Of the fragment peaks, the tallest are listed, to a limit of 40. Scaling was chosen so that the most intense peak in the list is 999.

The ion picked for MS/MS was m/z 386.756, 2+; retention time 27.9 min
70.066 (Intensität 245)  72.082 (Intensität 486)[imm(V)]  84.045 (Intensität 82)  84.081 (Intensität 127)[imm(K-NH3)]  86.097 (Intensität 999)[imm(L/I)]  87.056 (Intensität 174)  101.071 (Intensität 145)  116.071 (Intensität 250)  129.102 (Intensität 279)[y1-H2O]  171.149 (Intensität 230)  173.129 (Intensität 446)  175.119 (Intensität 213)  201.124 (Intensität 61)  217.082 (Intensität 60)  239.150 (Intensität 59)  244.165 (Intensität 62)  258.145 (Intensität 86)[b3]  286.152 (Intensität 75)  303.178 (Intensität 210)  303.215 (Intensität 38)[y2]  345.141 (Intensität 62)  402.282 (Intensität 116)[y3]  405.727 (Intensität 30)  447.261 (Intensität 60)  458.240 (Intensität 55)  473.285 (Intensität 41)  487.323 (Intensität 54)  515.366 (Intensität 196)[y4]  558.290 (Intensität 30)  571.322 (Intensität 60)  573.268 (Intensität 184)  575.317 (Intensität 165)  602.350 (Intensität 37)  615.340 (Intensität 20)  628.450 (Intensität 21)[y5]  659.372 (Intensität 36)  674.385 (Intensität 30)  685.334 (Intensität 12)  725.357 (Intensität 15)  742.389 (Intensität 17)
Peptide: SGLLVRK
Est. probability: 90%
Modified residues: none | Chemical formula: C34H65N11O9 | Calculated monoisotopic mass: 771.4967 Da | Intensity explained: 42% | Cleavages seen: 4 of 6 | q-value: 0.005 | Taxon: Mus musculus | Measured neutral mass: 771.497 Da

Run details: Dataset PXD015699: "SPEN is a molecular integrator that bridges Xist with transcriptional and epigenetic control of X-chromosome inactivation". The biological source of the sample is Mus musculus. Experimental condition: material: nuclear extract; extract: GFP-trap immunoprecipitate. Digestion: trypsin. Measured on Q Exactive HF-X (HCD).